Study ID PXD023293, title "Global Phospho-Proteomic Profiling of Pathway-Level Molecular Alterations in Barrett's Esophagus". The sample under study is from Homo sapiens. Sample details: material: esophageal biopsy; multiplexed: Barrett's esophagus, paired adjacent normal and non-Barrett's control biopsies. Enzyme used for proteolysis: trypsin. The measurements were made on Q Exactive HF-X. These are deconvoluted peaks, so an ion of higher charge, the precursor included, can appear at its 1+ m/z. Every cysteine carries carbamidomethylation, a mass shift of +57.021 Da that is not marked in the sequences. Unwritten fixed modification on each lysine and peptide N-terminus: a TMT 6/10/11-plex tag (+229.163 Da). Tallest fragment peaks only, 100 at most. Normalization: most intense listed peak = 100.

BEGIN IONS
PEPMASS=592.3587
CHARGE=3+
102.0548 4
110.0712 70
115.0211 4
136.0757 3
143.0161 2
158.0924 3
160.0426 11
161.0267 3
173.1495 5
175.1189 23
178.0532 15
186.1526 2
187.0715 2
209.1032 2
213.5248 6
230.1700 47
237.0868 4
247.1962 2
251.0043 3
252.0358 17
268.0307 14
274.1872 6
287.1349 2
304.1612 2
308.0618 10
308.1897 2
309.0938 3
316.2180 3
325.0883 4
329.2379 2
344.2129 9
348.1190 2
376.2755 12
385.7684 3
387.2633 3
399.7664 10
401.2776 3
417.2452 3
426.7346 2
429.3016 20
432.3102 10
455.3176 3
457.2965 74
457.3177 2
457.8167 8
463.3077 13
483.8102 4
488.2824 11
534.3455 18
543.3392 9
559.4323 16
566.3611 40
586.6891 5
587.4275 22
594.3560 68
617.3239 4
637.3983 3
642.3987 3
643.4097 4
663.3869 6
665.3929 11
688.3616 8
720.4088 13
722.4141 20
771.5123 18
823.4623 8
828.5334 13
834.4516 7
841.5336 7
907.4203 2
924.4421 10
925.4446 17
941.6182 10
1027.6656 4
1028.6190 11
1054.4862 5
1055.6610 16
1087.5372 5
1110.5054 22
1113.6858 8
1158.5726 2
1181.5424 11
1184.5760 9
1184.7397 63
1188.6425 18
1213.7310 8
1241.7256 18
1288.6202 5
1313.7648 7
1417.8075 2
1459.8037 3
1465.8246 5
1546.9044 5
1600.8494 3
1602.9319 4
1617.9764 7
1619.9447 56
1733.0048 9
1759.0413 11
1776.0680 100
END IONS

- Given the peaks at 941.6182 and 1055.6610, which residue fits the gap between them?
  The gap comes to 114.0428. The residue that fits is asparagine (N), residue mass 114.0429.

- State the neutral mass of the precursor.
  Evaluating 3 × (m/z − 1.00728) gives 1774.054 Da.

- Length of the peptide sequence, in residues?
  Length: 11 residues.

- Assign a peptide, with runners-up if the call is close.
  1. KPSGLNGEASK (prob. 0.99)

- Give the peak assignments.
  376.2755	y(1)
463.3077	y(2)
534.3455	y(3)
663.3869	y(4)
720.4088	y(5)
834.4516	y(6)
1188.6425	y(10)
587.4275	b(1)
771.5123	b(3)
828.5334	b(4)
941.6182	b(5)
1055.6610	b(6)
1241.7256	b(8)
559.4323	a(1)
1027.6656	a(6)
1213.7310	a(8)
586.6891	prec-NH3+++
102.0548	immonium E
230.1700	cleaved tag

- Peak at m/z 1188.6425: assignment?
  m/z 1188.6425 corresponds to y(10), i.e. the last 10 residues (PSGLNGEASK), charge 1+.

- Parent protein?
  CD44 antigen (CD44, P16070), residues 695 to 705.

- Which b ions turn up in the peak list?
  b1, b3, b4, b5, b6 and b8.